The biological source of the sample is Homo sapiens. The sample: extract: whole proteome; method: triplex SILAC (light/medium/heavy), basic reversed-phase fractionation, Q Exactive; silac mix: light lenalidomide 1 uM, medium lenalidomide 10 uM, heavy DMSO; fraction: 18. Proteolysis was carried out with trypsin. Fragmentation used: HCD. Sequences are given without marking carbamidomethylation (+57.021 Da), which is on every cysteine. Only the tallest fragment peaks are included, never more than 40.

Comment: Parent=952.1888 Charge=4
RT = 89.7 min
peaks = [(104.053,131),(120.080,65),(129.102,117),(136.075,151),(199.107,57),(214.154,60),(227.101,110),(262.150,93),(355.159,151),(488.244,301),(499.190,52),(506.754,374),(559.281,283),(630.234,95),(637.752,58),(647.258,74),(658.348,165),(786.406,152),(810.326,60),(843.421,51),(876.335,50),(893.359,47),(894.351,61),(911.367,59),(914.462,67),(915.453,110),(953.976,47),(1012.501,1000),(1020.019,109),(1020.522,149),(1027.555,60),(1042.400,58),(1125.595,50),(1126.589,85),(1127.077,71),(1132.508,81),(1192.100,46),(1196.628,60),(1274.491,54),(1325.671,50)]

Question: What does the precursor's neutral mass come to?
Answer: 3804.726 Da, calculated as (m/z − 1.00728) × 4.

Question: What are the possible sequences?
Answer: QICNMYTMYSMMNVGQTAEKVEALPEQVAPESR [99%]

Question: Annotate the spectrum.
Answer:
1012.501: y9
506.754: y9 2+
488.244: y4
559.281: y5
658.348: y6
786.406: y7
136.075: imm Y
355.159: internal PEQ
1020.522: y19 2+ isotope
104.053: imm M
227.101: internal PE
915.453: y8
1020.019: y19 2+
630.234: b5-NH3
262.150: y2
1126.589: y21 2+
647.258: b5
894.351: b7-NH3
810.326: b6
214.154: a2
1196.628: y11
911.367: b7
1042.400: b8
199.107: internal PE-CO
1274.491: b10-H2O
499.190: b4-NH3
1125.595: y10
1325.671: y12
893.359: b7-H2O
1192.100: y22 2+

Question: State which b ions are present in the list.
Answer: b5, b6, b7 and b8.

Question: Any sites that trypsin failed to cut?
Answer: 1 in total, after K20.